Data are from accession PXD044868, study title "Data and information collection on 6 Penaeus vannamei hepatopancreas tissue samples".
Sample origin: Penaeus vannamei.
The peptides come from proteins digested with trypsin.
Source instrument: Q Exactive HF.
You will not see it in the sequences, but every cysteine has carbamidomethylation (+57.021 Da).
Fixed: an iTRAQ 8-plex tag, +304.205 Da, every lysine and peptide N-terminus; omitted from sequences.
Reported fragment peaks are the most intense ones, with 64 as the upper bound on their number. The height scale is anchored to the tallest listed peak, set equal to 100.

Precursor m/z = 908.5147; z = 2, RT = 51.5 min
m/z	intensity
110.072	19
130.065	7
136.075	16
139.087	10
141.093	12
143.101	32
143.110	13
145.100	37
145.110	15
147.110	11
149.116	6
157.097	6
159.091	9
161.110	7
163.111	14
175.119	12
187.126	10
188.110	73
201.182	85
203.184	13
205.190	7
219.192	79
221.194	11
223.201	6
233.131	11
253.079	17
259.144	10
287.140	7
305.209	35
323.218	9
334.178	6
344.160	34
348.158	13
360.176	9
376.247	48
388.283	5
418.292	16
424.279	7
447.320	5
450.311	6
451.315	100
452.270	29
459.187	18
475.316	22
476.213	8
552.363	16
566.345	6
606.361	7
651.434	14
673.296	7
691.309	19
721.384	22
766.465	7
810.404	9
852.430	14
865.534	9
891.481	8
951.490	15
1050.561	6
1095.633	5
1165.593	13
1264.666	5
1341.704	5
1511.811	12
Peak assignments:
y1 451.315
y2 552.363
y3 651.434
y4 766.465
y5 865.534
y7 1095.633
y9 1341.704
b1 376.247
b2 475.316
b3 606.361
b4 721.384
b5 852.430
b6 951.490
b7 1050.561
b8 1165.593
b9 1264.666
a2 447.320
Top candidate: AVMDMVVDVTK (very strong, 99%)
Calculated mass: 1815.0096 Da | Share of listed intensity explained: 28% | Bonds covered: 10 of 10 | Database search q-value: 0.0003 | Order not shown by the fragments: none